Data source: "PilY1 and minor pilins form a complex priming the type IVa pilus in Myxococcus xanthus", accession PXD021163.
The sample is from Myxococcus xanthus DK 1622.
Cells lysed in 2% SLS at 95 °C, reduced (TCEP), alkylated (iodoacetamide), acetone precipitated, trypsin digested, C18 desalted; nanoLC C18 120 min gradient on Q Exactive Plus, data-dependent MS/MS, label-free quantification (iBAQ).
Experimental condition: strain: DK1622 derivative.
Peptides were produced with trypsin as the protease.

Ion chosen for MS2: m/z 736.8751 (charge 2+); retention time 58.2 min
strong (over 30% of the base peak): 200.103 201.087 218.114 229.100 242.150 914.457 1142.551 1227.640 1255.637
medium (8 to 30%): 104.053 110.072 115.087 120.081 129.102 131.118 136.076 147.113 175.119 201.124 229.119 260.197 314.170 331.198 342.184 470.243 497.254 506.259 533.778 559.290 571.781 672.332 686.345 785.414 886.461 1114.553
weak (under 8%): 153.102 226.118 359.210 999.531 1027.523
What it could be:
1. LDTEGRLEPMLQA | very high, 99%
Mods: none
Elemental formula: C62H105N17O22S
Theoretical neutral mass: 1471.7341 Da
Bonds covered: 7 of 12
Marked peaks: 104.05 (imm(M)), 200.10 (y2-18), 201.09 (y2-17), 201.12 (a2), 218.11 (y2), 229.10 (internal-PM), 229.12 (b2), 242.15 (internal-LQ), 314.17 (y3-17), 331.20 (y3), 342.18 (internal-PML), 470.24 (internal-PMLQ), 497.25 (b9-18^2), 506.26 (b9^2), 559.29 (y5), 571.78 (b10^2), 672.33 (b6), 785.41 (b7), 886.46 (a8), 914.46 (b8), 1114.55 (a10), 1142.55 (b10), 1227.64 (a11), 1255.64 (b11)